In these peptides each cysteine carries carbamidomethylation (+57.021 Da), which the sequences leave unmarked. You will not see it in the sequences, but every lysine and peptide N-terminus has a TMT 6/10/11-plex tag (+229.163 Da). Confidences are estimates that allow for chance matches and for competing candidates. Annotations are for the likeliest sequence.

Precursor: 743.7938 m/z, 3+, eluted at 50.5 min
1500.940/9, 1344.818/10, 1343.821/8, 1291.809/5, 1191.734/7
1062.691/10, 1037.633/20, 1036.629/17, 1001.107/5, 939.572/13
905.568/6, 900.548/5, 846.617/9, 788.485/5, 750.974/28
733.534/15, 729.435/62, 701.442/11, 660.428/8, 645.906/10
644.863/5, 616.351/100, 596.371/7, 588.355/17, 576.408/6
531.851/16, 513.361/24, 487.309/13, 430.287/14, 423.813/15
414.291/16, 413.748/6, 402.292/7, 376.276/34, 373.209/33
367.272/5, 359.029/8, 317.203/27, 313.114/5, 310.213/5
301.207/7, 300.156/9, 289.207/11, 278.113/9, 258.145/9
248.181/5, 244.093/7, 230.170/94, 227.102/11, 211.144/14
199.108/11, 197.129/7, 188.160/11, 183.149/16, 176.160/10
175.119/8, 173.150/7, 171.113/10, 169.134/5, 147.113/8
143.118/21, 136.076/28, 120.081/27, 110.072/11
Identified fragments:
376.276  y1
733.534  y2
367.272  y2^2
846.617  y3
423.813  y3^2
1062.691  y5
531.851  y5^2
1191.734  y6
596.371  y6^2
645.906  y7^2
1500.940  y9
750.974  y9^2
900.548  y12^2
317.203  b1
430.287  b2
487.309  b3
616.351  b4
729.435  b5
939.572  b7
289.207  a1
402.292  a2
588.355  a4
701.442  a5
143.118  int(LG-28)
171.113  int(LG)
183.149  int(IP-28)
211.144  int(IP)
300.156  int(LGE)
310.213  int(PIV)
230.170  tag ion
Candidate: SLGEIPIVESEIKK, 0.99
Formula: C93[13C]12H180N19[15N]3O29 | Theoretical neutral mass: 2228.3600 Da | Precursor mass error: -0.2 ppm | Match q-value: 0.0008 | Protein match: Coatomer subunit beta (Copb1, Q9JIF7) | Residues: 482-495 | Species: Mus musculus | Measured neutral mass: 2228.360 Da | Order not shown by the fragments: P6-I7, S10-E11

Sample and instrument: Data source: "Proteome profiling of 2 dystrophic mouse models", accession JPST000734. Organism(s): Mus musculus. The sample: strain: C57BL/6 background; material: tibialis anterior muscle; health: mixed: healthy and Duchenne muscular dystrophy models; time: 16 weeks of age; multiplexed genotypes: wild type, mdx, mdx52 (3 mice each); fraction: IEF fraction 69. Digestion was done with trypsin. Spectra were acquired by HCD fragmentation; the instrument was Q Exactive.